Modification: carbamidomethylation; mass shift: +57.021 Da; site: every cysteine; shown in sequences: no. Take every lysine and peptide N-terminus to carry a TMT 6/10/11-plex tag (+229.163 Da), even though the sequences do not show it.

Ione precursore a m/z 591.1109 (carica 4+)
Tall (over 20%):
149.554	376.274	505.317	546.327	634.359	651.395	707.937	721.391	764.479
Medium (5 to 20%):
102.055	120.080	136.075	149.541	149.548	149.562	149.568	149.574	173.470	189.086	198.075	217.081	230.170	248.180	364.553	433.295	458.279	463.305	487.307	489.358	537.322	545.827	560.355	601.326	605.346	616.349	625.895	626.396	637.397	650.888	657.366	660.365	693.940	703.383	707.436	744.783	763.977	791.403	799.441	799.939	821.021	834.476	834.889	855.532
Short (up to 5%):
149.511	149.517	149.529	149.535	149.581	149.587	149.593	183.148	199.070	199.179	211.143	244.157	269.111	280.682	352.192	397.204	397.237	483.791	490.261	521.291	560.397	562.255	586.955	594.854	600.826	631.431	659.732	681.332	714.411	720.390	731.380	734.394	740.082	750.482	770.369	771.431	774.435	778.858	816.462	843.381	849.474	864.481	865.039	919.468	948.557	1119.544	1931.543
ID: VEFEKPLILLSEQ(deam)K
Assignment confidence: near certain
Modified residues: deamidation on Q13; Precursor error: -1.3 ppm; Backbone bonds with an ion: 12 of 13; Protein's organism: Chaetomium thermophilum; Neutral mass: 2360.414 Da; Residues the ladder does not order: V1-E2
Labelled peaks: 102.055 is imm. E, 120.080 is imm. F, 183.148 is PL-CO internal, 189.086 is SE-CO internal, 199.070 is SE-H2O internal, 211.143 is PL internal, 217.081 is SE internal, 230.170 is cleaved tag, 352.192 is y4-H2O 2+, 376.274 is y1, 458.279 is b2, 487.307 is y2-H2O, 505.317 is y2, 537.322 is b5-H2O 2+, 546.327 is b5 2+, 594.854 is b6 2+, 605.346 is b3, 616.349 is y3-H2O, 634.359 is y3, 651.395 is b7 2+, 703.383 is y4-H2O, 707.937 is b8 2+, 721.391 is y4, 734.394 is b4, 764.479 is b9 2+, 816.462 is y5-H2O, 821.021 is b10 2+, 834.476 is y5, 855.532 is b11-H2O 2+

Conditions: Sampled organism(s): Thermochaetoides thermophila. The sample: strain: CGMCC 3.17990; material: mycelium; medium: CCM medium; time: 3 days growth; temperature: 30, 50 and 55 °C mixed in one TMT set; fraction: 5. Protein cleavage by trypsin. Tandem mass spectra were obtained on Q Exactive Plus by means of HCD fragmentation.